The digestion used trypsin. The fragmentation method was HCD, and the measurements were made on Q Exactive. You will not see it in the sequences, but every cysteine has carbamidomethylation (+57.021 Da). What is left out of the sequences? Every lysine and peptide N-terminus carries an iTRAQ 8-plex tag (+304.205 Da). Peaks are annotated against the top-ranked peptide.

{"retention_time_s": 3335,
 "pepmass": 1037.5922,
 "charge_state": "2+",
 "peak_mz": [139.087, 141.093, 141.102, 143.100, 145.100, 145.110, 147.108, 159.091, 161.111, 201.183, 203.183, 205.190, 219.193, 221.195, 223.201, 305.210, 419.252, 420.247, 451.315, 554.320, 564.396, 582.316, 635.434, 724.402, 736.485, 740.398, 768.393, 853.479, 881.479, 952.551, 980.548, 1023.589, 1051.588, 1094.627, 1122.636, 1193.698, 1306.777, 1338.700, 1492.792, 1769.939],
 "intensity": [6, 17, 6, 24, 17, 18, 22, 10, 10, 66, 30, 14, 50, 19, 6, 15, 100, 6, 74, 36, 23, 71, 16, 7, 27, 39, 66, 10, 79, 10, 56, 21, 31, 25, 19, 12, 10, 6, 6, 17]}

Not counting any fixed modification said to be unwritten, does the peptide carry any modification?
No, none.

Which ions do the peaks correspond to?
451.315 y1+ +K | 564.396 y2+ +I | 635.434 y3+ +A | 736.485 y4+ +T | 952.551 y6+ +TD | 1023.589 y7+ +A | 1094.627 y8+ +A | 1193.698 y9+ +V | 1306.777 y10+ +L | 419.252 b1+ +N | 582.316 b2+ +Y | 768.393 b3+ +W | 881.479 b4+ +L | 980.548 b5+ +V | 1051.588 b6+ +A | 1122.636 b7+ +A | 1338.700 b9+ +TD | 554.320 a2+ | 740.398 a3+ | 853.479 a4+ | 159.091 imm(W) | 305.210 cleaved tag

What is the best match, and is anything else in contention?
1. NYWLVAATDTAIK (prob. 99%)

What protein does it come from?
Guanine nucleotide-binding protein subunit beta-like protein (PCOR1329_LOCUS7488, A0ABN9Q397, Prorocentrum cordatum), residues 272 to 284; it is shared, with other genes numbering 1.

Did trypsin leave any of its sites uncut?
Count: 0.

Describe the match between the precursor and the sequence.
m/z (calc) = 1037.5933; error = -1.0 ppm.